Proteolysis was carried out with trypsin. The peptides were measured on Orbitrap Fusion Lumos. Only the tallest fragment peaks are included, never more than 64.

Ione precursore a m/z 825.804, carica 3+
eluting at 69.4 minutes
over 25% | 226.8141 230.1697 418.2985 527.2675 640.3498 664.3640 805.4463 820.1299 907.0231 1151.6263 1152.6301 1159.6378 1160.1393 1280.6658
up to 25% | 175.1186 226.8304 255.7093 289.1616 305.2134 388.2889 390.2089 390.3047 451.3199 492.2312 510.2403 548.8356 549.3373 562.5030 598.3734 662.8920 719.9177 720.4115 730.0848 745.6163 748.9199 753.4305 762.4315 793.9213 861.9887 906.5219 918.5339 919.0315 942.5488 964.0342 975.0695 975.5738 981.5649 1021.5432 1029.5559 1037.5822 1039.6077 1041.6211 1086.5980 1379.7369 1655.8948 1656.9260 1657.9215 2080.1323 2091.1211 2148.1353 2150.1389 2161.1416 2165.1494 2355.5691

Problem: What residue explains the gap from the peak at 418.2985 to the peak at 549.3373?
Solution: A difference of 131.0388 is observed; it matches methionine (M), residue mass 131.0405.

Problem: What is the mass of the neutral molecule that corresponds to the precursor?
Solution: The expression (m/z − 1.00728) × 3 evaluates to 2474.390 Da.

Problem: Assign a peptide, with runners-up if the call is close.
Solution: (+304.21)-LMDK(+304.21)VENGNIILHTNR, probability 99%

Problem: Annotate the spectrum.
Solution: 175.1186 y1 +R, 289.1616 y2 +N, 390.2089 y3 +T, 527.2675 y4 +H, 640.3498 y5 +L, 753.4305 y6 +I, 1037.5822 y9 +GNI, 1151.6263 y10 +N, 1280.6658 y11 +E, 1379.7369 y12 +V, 906.5219 y13 2+ +K(+304.21), 964.0342 y14 2+ +D, 1029.5559 y15 2+ +M, 418.2985 b1 +(+304.21)-L, 549.3373 b2 +M, 664.3640 b3 +D, 548.8356 b4 2+ +K(+304.21), 598.3734 b5 2+ +V, 662.8920 b6 2+ +E, 719.9177 b7 2+ +N, 805.4463 b9 2+ +GN, 861.9887 b10 2+ +I, 918.5339 b11 2+ +I, 975.0695 b12 2+ +L, 510.2403 y4-NH3, 390.3047 a1, 820.1299 prec-NH3 3+, 305.2134 whole tag, 907.0231 y13 2+ M+1, 919.0315 b11 2+ M+1, 975.5738 b12 2+ M+1, 1152.6301 y10 M+1

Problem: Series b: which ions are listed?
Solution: b1, b2, b3, b4, b5, b6, b7, b9, b10, b11 and b12.

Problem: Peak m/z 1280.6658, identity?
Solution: The signal at m/z 1280.6658 corresponds to y11, namely the last 11 residues (ENGNIILHTNR), charge 1+.

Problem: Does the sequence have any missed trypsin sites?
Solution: Cleavage was missed after K4, for a total of 1.

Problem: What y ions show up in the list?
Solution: y1, y2, y3, y4, y5, y6, y9, y10, y11, y12, y13, y14 and y15.